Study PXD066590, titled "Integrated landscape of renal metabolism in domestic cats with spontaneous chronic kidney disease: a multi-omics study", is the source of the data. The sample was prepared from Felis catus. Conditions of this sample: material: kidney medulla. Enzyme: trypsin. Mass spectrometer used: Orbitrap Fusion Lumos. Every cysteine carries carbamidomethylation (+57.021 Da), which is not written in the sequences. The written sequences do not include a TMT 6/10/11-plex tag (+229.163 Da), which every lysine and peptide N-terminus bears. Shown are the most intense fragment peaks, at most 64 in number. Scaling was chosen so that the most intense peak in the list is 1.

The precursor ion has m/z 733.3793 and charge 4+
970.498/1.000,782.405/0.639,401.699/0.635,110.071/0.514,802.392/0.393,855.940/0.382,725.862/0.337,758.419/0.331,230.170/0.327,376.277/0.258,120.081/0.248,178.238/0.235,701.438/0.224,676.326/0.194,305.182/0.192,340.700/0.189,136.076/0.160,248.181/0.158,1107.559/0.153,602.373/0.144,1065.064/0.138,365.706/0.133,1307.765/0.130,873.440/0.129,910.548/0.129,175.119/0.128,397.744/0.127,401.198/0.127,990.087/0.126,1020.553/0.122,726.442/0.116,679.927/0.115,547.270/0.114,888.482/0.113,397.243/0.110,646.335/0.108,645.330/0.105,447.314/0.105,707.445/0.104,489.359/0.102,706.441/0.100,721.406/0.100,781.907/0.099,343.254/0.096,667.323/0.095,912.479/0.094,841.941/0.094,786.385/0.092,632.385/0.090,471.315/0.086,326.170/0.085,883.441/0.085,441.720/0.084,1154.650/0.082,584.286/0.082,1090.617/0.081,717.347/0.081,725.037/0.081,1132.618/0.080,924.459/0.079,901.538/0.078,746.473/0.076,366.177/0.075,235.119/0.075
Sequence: GRDEDPGPNPSVLFLHPDLGVGGAER, 0.90
Chemical formula: C125[13C]4H201N36[15N]O41
Cleavages seen: 12 of 25
From protein: Alpha-1,3/1,6-mannosyltransferase ALG2 (ALG2, A0ABI7X5D8)
Species: Felis catus
Neutral mass: 2929.488 Da
Order not shown by the fragments: G1-D5, P6-N9, P10-S11, G20-E25
Interpreted peaks: 970.498 y10, 782.405 b13 2+, 401.699 b5 2+, 110.071 H immonium, 802.392 b5, 855.940 b14 2+, 725.862 b12 2+, 758.419 y8, 230.170 intact tag, 120.081 F immonium, 676.326 b11 2+, 1107.559 y11, 1065.064 y21 2+, 873.440 y9, 175.119 y1, 397.243 int(PSVL), 645.330 y7, 667.323 b11-H2O 2+, 912.479 b15 2+, 326.170 int(PDL), 584.286 b9 2+, 717.347 b12-NH3 2+, 725.037 b18 3+, 366.177 int(PGPN), 235.119 int(HP)